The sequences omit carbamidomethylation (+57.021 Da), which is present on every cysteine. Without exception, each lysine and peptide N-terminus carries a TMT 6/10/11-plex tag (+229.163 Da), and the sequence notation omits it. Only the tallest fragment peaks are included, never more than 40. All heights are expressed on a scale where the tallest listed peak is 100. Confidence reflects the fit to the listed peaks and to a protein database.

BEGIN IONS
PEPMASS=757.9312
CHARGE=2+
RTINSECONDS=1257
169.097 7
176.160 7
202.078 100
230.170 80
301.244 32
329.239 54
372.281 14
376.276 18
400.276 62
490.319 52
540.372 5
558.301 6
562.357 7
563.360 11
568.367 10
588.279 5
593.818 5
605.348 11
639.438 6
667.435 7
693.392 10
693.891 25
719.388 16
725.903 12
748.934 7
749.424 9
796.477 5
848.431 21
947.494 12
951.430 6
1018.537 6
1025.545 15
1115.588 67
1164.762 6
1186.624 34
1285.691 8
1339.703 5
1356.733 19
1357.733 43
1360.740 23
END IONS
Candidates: {"VAPAVENDGGK": "99%"}
Modifications: only the fixed ones | Formula: C60[13C]8H113N15[15N]2O21 | Calculated monoisotopic mass: 1513.8506 Da | Share of listed intensity explained: 66% | Bond coverage: 9 of 10 | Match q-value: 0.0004
Marked peaks: y1+ +K = 376.276 | y3+ +GG = 490.319 | y4+ +D = 605.348 | y5+ +N = 719.388 | y6+ +E = 848.431 | y7+ +V = 947.494 | y8+ +A = 1018.537 | y9+ +P = 1115.588 | y9++ = 558.301 | y10+ +A = 1186.624 | y10++ = 593.818 | b1+ +V = 329.239 | b2+ +A = 400.276 | b4+ +PA = 568.367 | b5+ +V = 667.435 | b6+ +E = 796.477 | b8+ +ND = 1025.545 | a1+ = 301.244 | a2+ = 372.281 | a4+ = 540.372 | a5+ = 639.438 | precursor-H2O++ = 748.934 | precursor-NH3++ = 749.424 | internal AP = 169.097 | tag ion = 230.170

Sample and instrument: Sample source (organism): Chryseobacterium sp. P567. Conditions of this sample: strain: WX1; material: cells; time: 24 h; medium: doxycycline degradation medium. Digestion was done with trypsin. Spectra from Orbitrap Exploris 480, fragmentation method HCD.